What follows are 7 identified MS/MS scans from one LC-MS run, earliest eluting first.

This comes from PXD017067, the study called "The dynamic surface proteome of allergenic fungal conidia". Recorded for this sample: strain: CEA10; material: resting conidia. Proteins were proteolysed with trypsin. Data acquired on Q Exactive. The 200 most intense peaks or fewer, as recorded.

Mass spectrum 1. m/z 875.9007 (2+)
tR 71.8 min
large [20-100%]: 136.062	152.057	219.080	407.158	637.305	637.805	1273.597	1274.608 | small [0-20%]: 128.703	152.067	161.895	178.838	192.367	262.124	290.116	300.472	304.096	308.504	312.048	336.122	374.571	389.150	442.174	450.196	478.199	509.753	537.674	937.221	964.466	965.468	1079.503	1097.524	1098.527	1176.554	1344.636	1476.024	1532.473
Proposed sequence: STM(ox)AAPPDNLRTSTDGT
Match probability: 90%
Also possible: none found
Elemental formula: C69H115N21O30S
Share of listed intensity explained: 63%
Cleavage: one end was not made by the enzyme
Fragment annotation: y12+ 1273.597; y12+ isotope 1274.608; y12++ 637.305; int. M(ox)A 219.080; b4+ 407.158; y12++ isotope 637.805; y11+ 1176.554; b3+ 336.122; b4-H2O+ 389.150; y10+ 1079.503; y9+ 964.466; int. M(ox)AA 290.116; y13+ 1344.636; b5+ 478.199; y9+ isotope 965.468

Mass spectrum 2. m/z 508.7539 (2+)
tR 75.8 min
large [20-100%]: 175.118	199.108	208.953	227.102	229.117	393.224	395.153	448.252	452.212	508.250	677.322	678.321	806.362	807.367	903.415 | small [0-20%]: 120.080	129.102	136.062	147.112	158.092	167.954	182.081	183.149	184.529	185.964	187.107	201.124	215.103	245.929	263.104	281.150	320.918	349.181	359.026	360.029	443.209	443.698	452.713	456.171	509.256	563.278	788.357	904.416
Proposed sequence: LPENDVSSR
Match probability: 99%
Also possible: none found
Elemental formula: C41H69N13O17
Share of listed intensity explained: 65%
Cleavage: one end was not made by the enzyme
Fragment annotation: y7+ 806.362; y6+ 677.322; y8++ 452.212; y4+ 448.252; int. PE 227.102; int. PE-CO 199.108; y1+ 175.118; y8+ 903.415; y7+ isotope 807.367; y6+ isotope 678.321; y5+ 563.278; y8++ isotope 452.713; y3+ 349.181; int. VS 187.107; int. PEND 456.171; a2+ 183.149; y8+ isotope 904.416; y8-NH3++ 443.698; y1-NH3+ 158.092; y7-H2O+ 788.357; y8-H2O++ 443.209; int. DV 215.103

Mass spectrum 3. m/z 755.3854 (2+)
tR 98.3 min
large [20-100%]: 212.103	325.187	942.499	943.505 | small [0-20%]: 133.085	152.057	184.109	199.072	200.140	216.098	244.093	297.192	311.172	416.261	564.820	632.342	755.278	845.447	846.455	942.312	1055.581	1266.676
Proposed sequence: NEPNIPGGVSEAGLR
Match probability: 90%
Also possible: none found
Elemental formula: C63H104N20O23
Share of listed intensity explained: 86%
Cleavage: one end was not made by the enzyme
Fragment annotation: y10+ 942.499; int. PN 212.103; y10+ isotope 943.505; int. PNI 325.187; y13+ 1266.676; b2+ 244.093; a2+ 216.098; y4+ 416.261; y11+ 1055.581; int. PN-CO 184.109; y9+ 845.447; y6+ 632.342; int. PGGV 311.172

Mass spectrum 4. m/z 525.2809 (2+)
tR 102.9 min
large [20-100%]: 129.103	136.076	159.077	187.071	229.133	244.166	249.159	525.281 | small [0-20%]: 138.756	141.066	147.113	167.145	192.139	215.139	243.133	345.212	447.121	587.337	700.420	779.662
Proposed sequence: GEYLEITPK
Match probability: 99%
Also possible: none found
Elemental formula: C48H76N10O16
Share of listed intensity explained: 76%
Fragment annotation: imm. Y 136.076; y2+ 244.166; precursor++ 525.281; a2+ 159.077; b2+ 187.071; y1-H2O+ 129.103; y5+ 587.337; y6+ 700.420; y3+ 345.212; y1+ 147.113; int. LE 243.133; int. IT 215.139

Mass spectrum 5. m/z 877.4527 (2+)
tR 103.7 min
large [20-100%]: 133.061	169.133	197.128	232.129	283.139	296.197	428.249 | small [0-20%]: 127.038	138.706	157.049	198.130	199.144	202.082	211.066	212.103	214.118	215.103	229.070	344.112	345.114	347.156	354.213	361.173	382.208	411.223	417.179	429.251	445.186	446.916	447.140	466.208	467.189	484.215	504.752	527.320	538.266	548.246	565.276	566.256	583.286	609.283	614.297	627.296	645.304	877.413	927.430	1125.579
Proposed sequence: SNPNAVSLEDTVVPVVN
Match probability: 90%
Also possible: none found
Elemental formula: C75H124N20O28
Share of listed intensity explained: 52%
Cleavage: one end was not made by the enzyme
Fragment annotation: y4+ 428.249; y2+ 232.129; int. VVP 296.197; y1+ 133.061; int. PNA 283.139; b6+ 583.286; b5+ 484.215; int. PNAV 382.208; y4-NH3+ 411.223; y5+ 527.320; y2-NH3+ 215.103; b6-NH3+ 566.256; b6-H2O+ 565.276; b5-NH3+ 467.189; y4+ isotope 429.251; b5-H2O+ 466.208; b2+ 202.082; y2-H2O+ 214.118

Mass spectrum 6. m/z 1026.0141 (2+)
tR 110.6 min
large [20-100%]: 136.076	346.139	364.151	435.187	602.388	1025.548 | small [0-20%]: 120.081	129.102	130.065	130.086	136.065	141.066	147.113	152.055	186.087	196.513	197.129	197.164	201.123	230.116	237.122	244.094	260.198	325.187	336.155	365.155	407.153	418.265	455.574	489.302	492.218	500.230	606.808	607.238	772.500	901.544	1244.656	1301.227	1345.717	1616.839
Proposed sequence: (fo)-ATYAGDVTDIDEGILAGTLK
Match probability: 90%
Also possible: none found
Elemental formula: C89H143N21O34
Share of listed intensity explained: 75%
Fragment annotation: imm. Y 136.076; b3+ 364.151; b4+ 435.187; b3-H2O+ 346.139; y6+ 602.388; y13+ 1345.717; y5+ 489.302; y1-H2O+ 129.102; a3+ 336.155; int. AGD 244.094; b6+ 607.238; y1+ 147.113; y8+ 772.500; y4+ 418.265; y16+ 1616.839; y9+ 901.544; b5+ 492.218; y1-NH3+ 130.086; y12+ 1244.656; y2+ 260.198; int. VT 201.123; b3+ isotope 365.155; int. AGT 230.116

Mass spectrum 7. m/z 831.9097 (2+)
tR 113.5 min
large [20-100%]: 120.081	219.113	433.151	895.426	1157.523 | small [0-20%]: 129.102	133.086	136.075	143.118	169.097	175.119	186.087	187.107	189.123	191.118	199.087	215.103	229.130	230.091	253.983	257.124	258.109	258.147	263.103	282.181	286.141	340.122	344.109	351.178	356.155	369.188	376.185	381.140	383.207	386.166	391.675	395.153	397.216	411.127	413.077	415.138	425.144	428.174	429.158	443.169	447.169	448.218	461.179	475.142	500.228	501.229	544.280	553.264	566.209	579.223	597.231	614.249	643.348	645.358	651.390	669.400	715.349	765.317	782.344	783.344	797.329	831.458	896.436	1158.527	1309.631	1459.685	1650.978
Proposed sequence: AGGAEGGNPALFDVAFAV
Match probability: 90%
Also possible: none found
Elemental formula: C75H111N19O24
Share of listed intensity explained: 43%
Cleavage: one end was not made by the enzyme
Fragment annotation: imm. F 120.081; b13+ 1157.523; b11+ 895.426; b10+ 782.344; y2+ 189.123; int. PALFD 544.280; b8+ 614.249; b13+ isotope 1158.527; b8-NH3+ 597.231; int. PAL 282.181; int. LFD 376.185; a4+ 229.130; b10-NH3+ 765.317; b3+ 186.087; b11+ isotope 896.436; b5+ 386.166; b10+ isotope 783.344; int. DVA 286.141; int. PALFDV 643.348; b4+ 257.124; int. GAE 258.109